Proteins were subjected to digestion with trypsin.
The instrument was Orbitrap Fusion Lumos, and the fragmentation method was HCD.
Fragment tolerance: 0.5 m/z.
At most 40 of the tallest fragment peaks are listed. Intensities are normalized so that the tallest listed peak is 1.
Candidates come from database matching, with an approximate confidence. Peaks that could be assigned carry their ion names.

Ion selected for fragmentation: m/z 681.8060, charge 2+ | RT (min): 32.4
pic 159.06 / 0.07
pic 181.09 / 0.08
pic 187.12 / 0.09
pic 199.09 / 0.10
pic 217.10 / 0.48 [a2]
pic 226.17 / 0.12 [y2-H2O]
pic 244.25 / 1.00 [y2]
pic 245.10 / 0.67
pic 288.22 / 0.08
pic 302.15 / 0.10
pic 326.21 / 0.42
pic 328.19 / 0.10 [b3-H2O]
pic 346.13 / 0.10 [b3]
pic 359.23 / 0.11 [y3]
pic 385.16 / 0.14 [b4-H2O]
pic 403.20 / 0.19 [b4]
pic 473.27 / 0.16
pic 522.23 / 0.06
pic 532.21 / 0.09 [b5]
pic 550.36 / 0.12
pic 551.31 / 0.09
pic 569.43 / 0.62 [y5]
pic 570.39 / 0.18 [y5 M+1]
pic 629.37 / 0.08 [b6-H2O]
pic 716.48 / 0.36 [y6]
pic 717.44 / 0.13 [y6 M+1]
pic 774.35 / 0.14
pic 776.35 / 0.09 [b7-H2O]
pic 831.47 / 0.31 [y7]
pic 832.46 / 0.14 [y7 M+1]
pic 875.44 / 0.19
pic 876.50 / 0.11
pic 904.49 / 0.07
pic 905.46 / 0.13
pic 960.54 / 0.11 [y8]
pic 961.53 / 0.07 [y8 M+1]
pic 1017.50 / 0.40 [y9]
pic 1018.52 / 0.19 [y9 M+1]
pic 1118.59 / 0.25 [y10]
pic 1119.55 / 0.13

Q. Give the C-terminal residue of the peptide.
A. Lysine, written K.

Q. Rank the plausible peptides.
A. DETGEDFPLDPK
Confidence: 99%

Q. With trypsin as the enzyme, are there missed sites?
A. Count: 0.

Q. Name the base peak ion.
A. The annotation at m/z 244.25 is y2, which stands for the last 2 residues (PK), charge 1+.

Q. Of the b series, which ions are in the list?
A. b3, b4 and b5.